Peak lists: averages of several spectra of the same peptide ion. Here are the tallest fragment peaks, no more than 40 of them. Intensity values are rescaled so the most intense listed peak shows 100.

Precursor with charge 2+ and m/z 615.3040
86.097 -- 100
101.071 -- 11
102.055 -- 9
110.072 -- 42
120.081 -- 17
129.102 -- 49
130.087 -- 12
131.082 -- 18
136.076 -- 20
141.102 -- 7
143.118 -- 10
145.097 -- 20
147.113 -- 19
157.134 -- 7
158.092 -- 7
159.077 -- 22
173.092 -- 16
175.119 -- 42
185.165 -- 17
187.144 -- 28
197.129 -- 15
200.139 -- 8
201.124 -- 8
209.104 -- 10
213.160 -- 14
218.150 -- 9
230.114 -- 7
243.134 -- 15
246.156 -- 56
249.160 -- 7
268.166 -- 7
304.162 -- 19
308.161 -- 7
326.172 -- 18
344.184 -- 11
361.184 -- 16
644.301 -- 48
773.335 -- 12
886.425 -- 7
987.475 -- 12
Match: EITLEPADN[Deamidated]AR (99%)
Explained intensity: 44%
Taxon: Escherichia coli
Residues the ladder does not order: E1-I2, L4-E5, P6-D8
Ions assigned: imm L/I (86.097) | y2 (246.156) | y6 (644.301) | y1 (175.119) | b3-18 (326.172) | y3 (361.184) | b2 (243.134) | y9 (987.475) | b3 (344.184) | a1 (102.055) | y8 (886.425) | y1-17 (158.092)

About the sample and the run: Sample from Escherichia coli. Precursors were fragmented using HCD.